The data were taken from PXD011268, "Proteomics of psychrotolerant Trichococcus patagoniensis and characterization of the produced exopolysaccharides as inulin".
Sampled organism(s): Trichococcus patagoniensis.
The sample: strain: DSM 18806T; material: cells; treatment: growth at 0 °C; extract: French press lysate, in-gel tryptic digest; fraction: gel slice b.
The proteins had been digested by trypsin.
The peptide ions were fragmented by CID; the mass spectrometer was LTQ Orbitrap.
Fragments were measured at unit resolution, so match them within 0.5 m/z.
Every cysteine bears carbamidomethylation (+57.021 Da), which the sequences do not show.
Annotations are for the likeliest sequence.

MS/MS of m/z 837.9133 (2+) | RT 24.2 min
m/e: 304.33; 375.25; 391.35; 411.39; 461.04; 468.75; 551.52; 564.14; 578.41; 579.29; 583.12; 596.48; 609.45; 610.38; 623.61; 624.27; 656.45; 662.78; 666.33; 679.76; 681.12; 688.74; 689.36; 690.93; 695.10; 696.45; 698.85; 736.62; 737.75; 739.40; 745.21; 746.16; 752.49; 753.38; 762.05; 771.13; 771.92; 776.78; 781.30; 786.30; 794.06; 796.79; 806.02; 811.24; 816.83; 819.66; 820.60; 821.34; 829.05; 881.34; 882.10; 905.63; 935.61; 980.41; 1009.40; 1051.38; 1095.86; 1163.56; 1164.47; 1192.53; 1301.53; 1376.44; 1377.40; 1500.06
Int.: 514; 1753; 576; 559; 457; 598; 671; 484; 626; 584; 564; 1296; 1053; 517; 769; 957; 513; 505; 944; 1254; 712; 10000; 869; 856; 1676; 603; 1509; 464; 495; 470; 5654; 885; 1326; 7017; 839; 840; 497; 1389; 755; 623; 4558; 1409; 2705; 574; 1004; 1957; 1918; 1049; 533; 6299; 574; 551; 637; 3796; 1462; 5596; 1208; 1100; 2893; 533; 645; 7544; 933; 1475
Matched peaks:
m/z 666.33: y5
m/z 753.38: y6
m/z 881.34: y7
m/z 980.41: y8
m/z 1051.38: y9
m/z 1164.47: y10
m/z 1376.44: y12
m/z 688.74: y12 2+
m/z 745.21: y13 2+
m/z 624.27: b6
m/z 695.10: b7
m/z 794.06: b8
m/z 1009.40: b10
m/z 679.76: y12-H2O 2+
m/z 829.05: p-H2O 2+
m/z 1377.40: y12 isotope
Call: GQLPDIAVQSSQM[Oxidation]ER (almost certain, 99%)
Modified residues: oxidation on M13
Chemical formula: C68H115N21O26S
Calculated monoisotopic mass: 1673.8043 Da
Precursor mass error: +4.6 ppm
Intensity explained: 59%
Backbone bonds with an ion: 8 of 14
Protein's organism: Trichococcus patagoniensis
Observed mass: 1673.812 Da